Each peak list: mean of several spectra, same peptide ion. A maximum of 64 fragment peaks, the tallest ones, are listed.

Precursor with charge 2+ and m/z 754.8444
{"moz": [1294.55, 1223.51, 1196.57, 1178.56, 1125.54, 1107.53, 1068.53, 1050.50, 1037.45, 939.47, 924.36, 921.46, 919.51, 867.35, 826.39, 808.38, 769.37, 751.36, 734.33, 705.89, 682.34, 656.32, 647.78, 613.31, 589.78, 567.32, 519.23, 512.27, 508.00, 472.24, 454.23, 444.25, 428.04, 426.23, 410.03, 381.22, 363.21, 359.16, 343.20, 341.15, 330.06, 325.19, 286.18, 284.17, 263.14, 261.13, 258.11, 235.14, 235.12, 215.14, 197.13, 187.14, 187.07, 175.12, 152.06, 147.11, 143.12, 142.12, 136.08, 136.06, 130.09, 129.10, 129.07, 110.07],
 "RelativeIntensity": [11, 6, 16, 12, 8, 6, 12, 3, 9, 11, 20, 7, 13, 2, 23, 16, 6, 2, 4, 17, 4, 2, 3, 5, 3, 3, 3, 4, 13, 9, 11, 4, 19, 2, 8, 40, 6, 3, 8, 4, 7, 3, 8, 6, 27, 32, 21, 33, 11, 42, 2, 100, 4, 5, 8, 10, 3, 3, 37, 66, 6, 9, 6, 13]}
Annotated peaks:
m/z 110.07: Imm-H
m/z 129.07: internal AG
m/z 129.10: y1-18
m/z 130.09: y1-17
m/z 147.11: y1
m/z 187.07: internal GE
m/z 187.14: a2
m/z 197.13: b2-18
m/z 215.14: b2
m/z 235.12: internal PH
m/z 258.11: internal AGE
m/z 284.17: y2
m/z 286.18: b3
m/z 325.19: b4-18
m/z 343.20: b4
m/z 363.21: y3-18
m/z 381.22: y3
m/z 444.25: a5
m/z 454.23: b5-18
m/z 472.24: b5
m/z 512.27: y4
m/z 519.23: y9^2
m/z 567.32: b6-18
m/z 613.31: y5
m/z 647.78: y12^2
m/z 682.34: y6-98
m/z 769.37: y7-98
m/z 826.39: y8-98
m/z 867.35: y7
m/z 924.36: y8
m/z 939.47: y9-98
m/z 1037.45: y9
m/z 1068.53: y10-98
m/z 1125.54: y11-98
m/z 1196.57: y12-98
m/z 1223.51: y11
m/z 1294.55: y12
Match: TIAGEIGSS[Phospho]TMPHK (likely); TIAGEIGS[Phospho]STMPHK (long shot)
Positional isomers that this scan does not fully resolve.
Protein: Adenylosuccinate lyase (purB, P0AB89)
Organism: Escherichia coli

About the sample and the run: The material is from Escherichia coli. Fragmentation: HCD.